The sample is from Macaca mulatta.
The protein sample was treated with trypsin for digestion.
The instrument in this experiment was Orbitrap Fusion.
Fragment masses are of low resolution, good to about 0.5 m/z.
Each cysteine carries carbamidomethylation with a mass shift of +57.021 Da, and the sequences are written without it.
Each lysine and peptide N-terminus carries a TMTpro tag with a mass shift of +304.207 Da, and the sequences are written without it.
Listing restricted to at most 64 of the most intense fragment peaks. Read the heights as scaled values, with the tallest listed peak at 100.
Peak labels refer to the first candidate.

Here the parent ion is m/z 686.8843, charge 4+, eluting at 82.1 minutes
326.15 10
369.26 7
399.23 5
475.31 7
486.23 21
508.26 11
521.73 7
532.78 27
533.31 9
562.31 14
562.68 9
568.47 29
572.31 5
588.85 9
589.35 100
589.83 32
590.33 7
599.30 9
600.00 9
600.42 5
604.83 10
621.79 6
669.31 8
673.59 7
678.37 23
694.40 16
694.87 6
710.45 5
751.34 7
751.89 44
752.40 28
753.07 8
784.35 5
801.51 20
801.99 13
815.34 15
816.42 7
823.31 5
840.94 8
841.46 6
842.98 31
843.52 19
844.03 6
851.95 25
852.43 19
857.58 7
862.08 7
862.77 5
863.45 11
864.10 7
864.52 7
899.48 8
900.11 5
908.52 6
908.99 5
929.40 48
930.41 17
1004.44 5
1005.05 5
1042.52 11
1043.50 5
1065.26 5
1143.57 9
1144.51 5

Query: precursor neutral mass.
That works out to 2743.508 Da: (m/z − 1.00728) × 4.

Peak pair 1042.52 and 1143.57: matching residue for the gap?
gap=101.05; residue=threonine (T); residue mass=101.05

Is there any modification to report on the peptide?
No.

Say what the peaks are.
589.35 -> b5 2+, 929.40 -> y8, 751.89 -> b8 2+, 842.98 -> b10-H2O 2+, 532.78 -> b4 2+, 851.95 -> b10 2+, 486.23 -> y4, 801.51 -> b9 2+, 930.41 -> y8 M+1, 694.40 -> b7 2+, 815.34 -> y7, 1042.52 -> y9, 599.30 -> y5, 1143.57 -> y10, 840.94 -> y15 2+, 669.31 -> y6-NH3, 369.26 -> b1 2+, 521.73 -> y9 2+, 475.31 -> b3 2+, 816.42 -> y7 M+1, 621.79 -> y11 2+, 908.52 -> b11 2+, 1004.44 -> y18 2+, 1043.50 -> y9 M+1, 572.31 -> y10 2+, 1144.51 -> y10 M+1, 784.35 -> y14 2+, 399.23 -> y3

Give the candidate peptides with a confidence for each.
KPDDIPIDVTINESISHSR
Conf.: high, 99%

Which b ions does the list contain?
b1, b3, b4, b5, b7, b8, b9, b10 and b11.

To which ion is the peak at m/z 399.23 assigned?
What appears at m/z 399.23 is y3, namely the last 3 residues (HSR), charge 1+.

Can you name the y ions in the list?
y3, y4, y5, y7, y8, y9, y10, y11, y14, y15 and y18.

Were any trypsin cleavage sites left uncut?
The peptide contains none.